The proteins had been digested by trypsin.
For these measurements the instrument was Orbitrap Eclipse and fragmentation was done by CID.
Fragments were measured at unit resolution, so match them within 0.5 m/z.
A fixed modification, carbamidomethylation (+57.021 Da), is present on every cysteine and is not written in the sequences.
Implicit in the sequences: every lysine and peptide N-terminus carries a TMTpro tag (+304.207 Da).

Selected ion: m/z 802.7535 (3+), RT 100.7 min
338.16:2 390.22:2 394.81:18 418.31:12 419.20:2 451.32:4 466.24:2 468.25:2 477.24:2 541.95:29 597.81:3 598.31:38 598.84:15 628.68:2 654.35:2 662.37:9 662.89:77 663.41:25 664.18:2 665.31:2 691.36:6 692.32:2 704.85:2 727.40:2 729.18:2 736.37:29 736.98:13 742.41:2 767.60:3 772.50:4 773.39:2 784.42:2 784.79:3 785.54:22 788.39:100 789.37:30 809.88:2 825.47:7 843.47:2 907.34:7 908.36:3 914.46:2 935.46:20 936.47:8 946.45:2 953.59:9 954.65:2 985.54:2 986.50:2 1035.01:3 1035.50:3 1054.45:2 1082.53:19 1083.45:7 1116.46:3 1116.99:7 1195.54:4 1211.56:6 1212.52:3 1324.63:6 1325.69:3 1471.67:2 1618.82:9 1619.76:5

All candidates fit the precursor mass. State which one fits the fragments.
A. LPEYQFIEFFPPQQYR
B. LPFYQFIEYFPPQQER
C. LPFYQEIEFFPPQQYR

C
Matched fragment ions of the b and y series: 18 for A, 7 for B and 21 for C.

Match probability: 99%
Fragment assignments: 788.39 [y6], 662.89 [y10++ or b8++], 598.31 [b7++], 789.37 [y6 iso1], 736.37 [b9++], 541.95 [y8++], 935.46 [y7], 1082.53 [y8 or b6], 394.81 [y6++], 418.31 [b1], 662.37 [b3], 1618.82 [b10], 953.59 [b5], 825.47 [b4], 691.36 [y5], 1211.56 [y9], 1619.76 [b10 iso1], 1195.54 [b7], 1035.50 [b14++], 1116.46 [b15++], 1212.52 [y9 iso1], 477.24 [b5++], 466.24 [y3], 1471.67 [b9], 338.16 [y2], 468.25 [y7++], 946.45 [y14++], 954.65 [b5 iso1], 692.32 [y5 iso1], 419.20 [b1 iso1]